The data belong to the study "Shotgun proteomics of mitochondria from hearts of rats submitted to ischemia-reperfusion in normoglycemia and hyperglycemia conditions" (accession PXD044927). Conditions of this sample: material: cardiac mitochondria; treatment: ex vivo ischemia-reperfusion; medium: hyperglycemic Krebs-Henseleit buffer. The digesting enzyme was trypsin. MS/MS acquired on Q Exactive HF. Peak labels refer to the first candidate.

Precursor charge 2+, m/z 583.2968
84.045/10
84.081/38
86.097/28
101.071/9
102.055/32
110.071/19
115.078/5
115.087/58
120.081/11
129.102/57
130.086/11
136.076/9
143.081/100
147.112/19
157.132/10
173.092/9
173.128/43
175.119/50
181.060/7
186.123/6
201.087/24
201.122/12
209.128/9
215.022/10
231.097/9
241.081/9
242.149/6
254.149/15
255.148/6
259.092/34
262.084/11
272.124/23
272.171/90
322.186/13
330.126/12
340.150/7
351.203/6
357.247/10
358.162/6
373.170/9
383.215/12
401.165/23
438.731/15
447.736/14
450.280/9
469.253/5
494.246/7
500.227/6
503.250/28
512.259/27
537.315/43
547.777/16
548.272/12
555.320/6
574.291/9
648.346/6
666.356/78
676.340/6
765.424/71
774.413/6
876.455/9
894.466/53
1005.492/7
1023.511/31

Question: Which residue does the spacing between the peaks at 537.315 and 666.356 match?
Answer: Gap of 129.041 observed, consistent with residue mass 129.043 for glutamate (E).

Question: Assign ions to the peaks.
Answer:
y1: 175.119
y2: 322.186
y3: 450.280
y4: 537.315
y5: 666.356
y6: 765.424
y6++: 383.215
y7: 894.466
y7++: 447.736
y8: 1023.511
y8++: 512.259
y9++: 547.777
b2: 143.081
b3: 272.124
b4: 401.165
y5-H2O: 648.346
y7-H2O: 876.455
y7-H2O++: 438.731
y8-H2O: 1005.492
y8-H2O++: 503.250
a2: 115.087
a4: 373.170
p-H2O++: 574.291
internal AE-CO: 173.092
internal AE: 201.087
internal EE-CO: 231.097
internal EE-H2O: 241.081
internal EE: 259.092
internal AEE: 330.126
internal EEV-H2O: 340.150
internal EEV: 358.162
imm E-H2O: 84.045
imm K-NH3: 84.081
imm E: 102.055
imm F: 120.081

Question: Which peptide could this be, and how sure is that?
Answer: AAEEVESKFR (firm, 99%)

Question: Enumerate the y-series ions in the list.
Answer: y1, y2, y3, y4, y5, y6, y7, y8 and y9.

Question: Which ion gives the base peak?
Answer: At m/z 143.081: b2, corresponding to the first 2 residues (AA), charge 1+.

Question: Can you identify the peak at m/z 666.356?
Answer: m/z 666.356 represents y5, namely the last 5 residues (ESKFR), charge 1+.